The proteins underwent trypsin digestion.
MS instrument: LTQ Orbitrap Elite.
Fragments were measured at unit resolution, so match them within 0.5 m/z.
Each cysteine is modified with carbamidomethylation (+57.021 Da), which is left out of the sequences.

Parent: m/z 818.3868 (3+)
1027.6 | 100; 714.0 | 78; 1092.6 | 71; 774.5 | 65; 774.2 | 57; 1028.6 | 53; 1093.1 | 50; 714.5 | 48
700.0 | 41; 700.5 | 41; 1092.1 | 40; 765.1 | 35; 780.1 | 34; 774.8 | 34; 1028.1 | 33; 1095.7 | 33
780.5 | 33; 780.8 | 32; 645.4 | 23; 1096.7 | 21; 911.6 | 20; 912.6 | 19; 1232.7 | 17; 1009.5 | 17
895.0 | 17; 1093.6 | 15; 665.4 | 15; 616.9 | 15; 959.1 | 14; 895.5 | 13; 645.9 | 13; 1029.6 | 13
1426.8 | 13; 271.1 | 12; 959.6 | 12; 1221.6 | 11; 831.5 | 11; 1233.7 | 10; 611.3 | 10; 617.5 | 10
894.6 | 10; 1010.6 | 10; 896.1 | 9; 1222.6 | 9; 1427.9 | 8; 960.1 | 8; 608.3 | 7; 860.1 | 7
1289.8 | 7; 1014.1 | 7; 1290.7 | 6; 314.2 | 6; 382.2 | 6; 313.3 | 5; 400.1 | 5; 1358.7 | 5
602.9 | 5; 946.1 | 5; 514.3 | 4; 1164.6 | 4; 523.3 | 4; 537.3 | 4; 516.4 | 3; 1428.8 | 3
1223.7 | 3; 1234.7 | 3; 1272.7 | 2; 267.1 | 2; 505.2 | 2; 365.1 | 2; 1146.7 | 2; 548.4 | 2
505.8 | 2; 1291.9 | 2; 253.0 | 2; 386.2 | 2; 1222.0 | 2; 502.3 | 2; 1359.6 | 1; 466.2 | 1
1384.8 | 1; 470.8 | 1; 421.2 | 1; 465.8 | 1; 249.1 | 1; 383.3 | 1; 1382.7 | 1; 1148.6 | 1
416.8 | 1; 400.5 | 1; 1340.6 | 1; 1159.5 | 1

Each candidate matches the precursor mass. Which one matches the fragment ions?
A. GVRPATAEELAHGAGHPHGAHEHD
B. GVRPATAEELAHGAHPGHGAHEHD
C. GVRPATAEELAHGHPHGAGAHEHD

Answer: C

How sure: very strong
Assigned peaks: 271.1 y2; 313.3 b3; 382.2 y3-18; 383.3 y3-18 isotope; 400.1 y3; 514.3 y10^2+; 537.3 y4; 608.3 y5; 611.3 y12^2+; 616.9 b12^2+; 645.4 b13^2+; 665.4 y6; 714.0 b14^2+; 774.5 b23^3+; 894.6 b9-17; 895.0 b18^2+; 911.6 b9; 959.1 b20^2+; 1009.5 y10-18; 1010.6 y10-18 isotope; 1027.6 y10; 1092.1 b22^2+; 1095.7 b11; 1096.7 b11 isotope; 1164.6 y11; 1221.6 y12; 1232.7 b12; 1233.7 b12 isotope; 1272.7 b13-17; 1289.8 b13; 1290.7 b13 isotope; 1358.7 y13; 1359.6 y13 isotope; 1426.8 b14; 1427.9 b14 isotope